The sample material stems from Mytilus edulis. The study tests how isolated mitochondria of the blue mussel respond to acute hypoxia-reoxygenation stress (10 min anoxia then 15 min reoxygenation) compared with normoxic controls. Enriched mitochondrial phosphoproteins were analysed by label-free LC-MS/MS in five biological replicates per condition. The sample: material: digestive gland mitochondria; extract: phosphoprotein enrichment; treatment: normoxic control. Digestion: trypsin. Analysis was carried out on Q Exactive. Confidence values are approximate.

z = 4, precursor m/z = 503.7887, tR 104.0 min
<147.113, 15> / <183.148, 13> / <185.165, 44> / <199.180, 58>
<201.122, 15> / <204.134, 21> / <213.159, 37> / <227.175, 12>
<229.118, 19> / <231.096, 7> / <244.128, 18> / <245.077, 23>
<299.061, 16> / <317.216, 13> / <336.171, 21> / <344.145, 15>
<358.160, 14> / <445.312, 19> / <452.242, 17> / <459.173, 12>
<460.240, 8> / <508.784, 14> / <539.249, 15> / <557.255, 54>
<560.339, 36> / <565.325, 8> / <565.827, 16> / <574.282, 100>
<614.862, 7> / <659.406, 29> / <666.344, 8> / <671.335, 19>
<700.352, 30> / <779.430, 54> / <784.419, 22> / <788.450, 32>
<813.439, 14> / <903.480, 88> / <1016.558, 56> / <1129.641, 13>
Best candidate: TKTENPLVLIDEVDKIGK - 99%
Mods: none
Molecular formula: C89H154N22O30
Backbone bonds with an ion: 14 of 17
Neutral mass: 2011.126 Da
Stretches of unproven order: T1-E4
Interpreted peaks:
574.282	b5
903.480	y8
199.180	internal LI-CO
1016.558	y9
557.255	b5-NH3
185.165	internal LV-CO
213.159	internal LV
560.339	y5
788.450	y7
659.406	y6
245.077	internal DE
784.419	b7
336.171	b6++
204.134	y2
445.312	y4
671.335	b6
229.118	internal ID
244.128	internal DK
452.242	y8++
147.113	y1
344.145	internal DEV
201.122	internal ID-CO
358.160	internal IDE
508.784	y9++
1129.641	y10
317.216	y3
227.175	internal LI
459.173	internal DEVD
565.325	y10++
460.240	b4
614.862	y11++
231.096	internal TE